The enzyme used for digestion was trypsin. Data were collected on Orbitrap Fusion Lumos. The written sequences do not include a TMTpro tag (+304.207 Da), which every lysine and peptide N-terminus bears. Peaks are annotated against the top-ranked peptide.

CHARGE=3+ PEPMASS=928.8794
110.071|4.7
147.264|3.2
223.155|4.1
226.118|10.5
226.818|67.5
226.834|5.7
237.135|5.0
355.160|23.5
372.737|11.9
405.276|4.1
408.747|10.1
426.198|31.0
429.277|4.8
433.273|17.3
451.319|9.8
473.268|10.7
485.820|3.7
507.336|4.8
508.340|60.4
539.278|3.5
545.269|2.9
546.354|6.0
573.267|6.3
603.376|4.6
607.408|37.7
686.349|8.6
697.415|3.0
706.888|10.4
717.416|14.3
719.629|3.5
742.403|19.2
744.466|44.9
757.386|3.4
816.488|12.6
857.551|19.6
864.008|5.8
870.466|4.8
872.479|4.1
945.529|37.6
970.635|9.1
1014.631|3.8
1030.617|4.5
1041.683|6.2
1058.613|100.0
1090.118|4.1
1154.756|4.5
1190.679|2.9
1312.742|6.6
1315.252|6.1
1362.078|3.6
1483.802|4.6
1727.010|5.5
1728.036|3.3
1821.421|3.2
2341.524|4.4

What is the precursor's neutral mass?
Result 2783.616 Da; calc: (m/z − 1.00728) × 3.

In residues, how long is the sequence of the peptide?
Peptide length = 20 residues.

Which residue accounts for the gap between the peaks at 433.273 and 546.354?
Taking the difference yields 113.081, in agreement with leucine or isoleucine (L/I), residue mass 113.084.

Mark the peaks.
451.319  y1
508.340  y2
607.408  y3
744.466  y4
372.737  y4^2
857.551  y5
429.277  y5^2
970.635  y6
485.820  y6^2
1154.756  y8
1727.010  y13
864.008  y13^2
433.273  b1
546.354  b2
603.376  b3
717.416  b4
816.488  b5
945.529  b6
1058.613  b7
1483.802  b11
405.276  a1
1030.617  a7
226.118  internal PQ
237.135  internal HV
355.160  internal PQE
426.198  internal PQEA
573.267  internal PQEAF
686.349  internal PQEAFL
110.071  imm H

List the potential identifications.
QIGNVELPQEAFLAILHVGK - 0.99

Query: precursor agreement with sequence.
Since the calculated m/z is 928.8804, the error works out to -1.1 ppm.

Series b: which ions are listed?
b1, b2, b3, b4, b5, b6, b7 and b11.